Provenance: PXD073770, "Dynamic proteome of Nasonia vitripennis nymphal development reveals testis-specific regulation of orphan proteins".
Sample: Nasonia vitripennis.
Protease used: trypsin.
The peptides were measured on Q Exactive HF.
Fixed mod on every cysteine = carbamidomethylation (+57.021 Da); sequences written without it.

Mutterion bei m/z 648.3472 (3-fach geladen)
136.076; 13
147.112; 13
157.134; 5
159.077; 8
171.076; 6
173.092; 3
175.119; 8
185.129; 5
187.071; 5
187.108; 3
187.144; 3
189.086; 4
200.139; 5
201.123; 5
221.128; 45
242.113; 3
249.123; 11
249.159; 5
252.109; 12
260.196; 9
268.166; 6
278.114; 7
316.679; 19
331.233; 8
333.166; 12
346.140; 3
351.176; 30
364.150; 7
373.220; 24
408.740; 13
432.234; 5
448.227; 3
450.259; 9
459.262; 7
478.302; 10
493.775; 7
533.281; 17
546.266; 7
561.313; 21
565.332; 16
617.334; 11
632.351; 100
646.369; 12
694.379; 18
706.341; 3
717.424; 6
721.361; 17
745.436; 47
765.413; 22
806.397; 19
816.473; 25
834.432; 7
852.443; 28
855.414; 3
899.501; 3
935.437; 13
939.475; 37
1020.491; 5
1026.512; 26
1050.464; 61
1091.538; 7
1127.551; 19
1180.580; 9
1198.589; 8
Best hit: HNVPIALATSSSAESFALK [firm]
PTMs: none; Molecular formula: C86H139N23O28; Theoretical neutral mass: 1942.0160 Da; Mass error: +1.9 ppm; Intensity explained: 67%; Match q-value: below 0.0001; Protein's organism: Nasonia vitripennis; Residues the ladder does not order: H1-N2
Peaks accounted for: 147.112 y1 | 260.196 y2 | 331.233 y3 | 478.302 y4 | 565.332 y5 | 694.379 y6 | 765.413 y7 | 852.443 y8 | 939.475 y9 | 1026.512 y10 | 1127.551 y11 | 1198.589 y12 | 252.109 b2 | 351.176 b3 | 448.227 b4 | 561.313 b5 | 632.351 b6 | 316.679 b6^2 | 745.436 b7 | 373.220 b7^2 | 816.473 b8 | 408.740 b8^2 | 459.262 b9^2 | 834.432 y8-H2O | 1180.580 y12-H2O | 333.166 b3-H2O | 899.501 b9-H2O | 450.259 b9-H2O^2 | 493.775 b10-H2O^2 | 157.134 int. IA-CO | 159.077 int. SA | 171.076 int. TS-H2O | 173.092 int. AT | 185.129 int. IA | 189.086 int. TS | 346.140 int. ESF-H2O | 364.150 int. ESF